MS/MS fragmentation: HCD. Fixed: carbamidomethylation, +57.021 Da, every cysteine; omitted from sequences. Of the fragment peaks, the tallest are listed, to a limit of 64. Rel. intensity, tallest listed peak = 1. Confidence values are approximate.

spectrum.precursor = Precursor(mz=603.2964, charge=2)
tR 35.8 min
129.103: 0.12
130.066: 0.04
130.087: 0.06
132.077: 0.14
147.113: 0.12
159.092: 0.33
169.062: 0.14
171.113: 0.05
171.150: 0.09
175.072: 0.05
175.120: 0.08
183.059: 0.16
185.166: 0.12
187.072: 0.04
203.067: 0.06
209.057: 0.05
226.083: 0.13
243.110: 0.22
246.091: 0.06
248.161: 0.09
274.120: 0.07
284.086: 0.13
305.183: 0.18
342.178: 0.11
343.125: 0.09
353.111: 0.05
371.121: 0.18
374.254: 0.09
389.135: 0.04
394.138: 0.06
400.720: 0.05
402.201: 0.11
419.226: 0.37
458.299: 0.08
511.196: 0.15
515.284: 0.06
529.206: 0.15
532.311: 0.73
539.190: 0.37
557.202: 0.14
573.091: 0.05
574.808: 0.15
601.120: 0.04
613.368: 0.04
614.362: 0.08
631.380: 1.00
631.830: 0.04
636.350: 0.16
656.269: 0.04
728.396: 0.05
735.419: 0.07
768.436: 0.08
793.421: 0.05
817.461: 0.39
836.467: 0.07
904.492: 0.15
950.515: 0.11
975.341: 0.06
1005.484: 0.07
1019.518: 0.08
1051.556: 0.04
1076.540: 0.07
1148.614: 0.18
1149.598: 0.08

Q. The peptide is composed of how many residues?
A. Peptide length = 11 residues.

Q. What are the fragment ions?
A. y1-H2O+ at 129.103, y1-NH3+ at 130.087, y1+ at 147.113, immonium W at 159.092, b2-H2O+ at 169.062, int. DS-CO at 175.072, b2+ at 187.072, int. DS at 203.067, y2+ at 248.161, int. SW at 274.120, b3-H2O+ at 284.086, y3+ at 305.183, b4-H2O+ at 371.121, b4+ at 389.135, y7-NH3++ at 400.720, y4-NH3+ at 402.201, y4+ at 419.226, y5-NH3+ at 515.284, y5+ at 532.311, b5-H2O+ at 557.202, y6-H2O+ at 613.368, y6+ at 631.380, b6-H2O+ at 656.269, y7+ at 817.461, y8+ at 904.492, y9+ at 1019.518, y10+ at 1076.540

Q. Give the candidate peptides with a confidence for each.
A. EGDSWVLNGTK
Certainty: near certain, 99%
Next best: n/a

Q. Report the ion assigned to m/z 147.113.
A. Ion: y1+. m/z: 147.113. Corresponds to the last residue (K), charge 1+.

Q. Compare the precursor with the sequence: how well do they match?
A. The computed m/z is 603.2935; the error is therefore +4.8 ppm.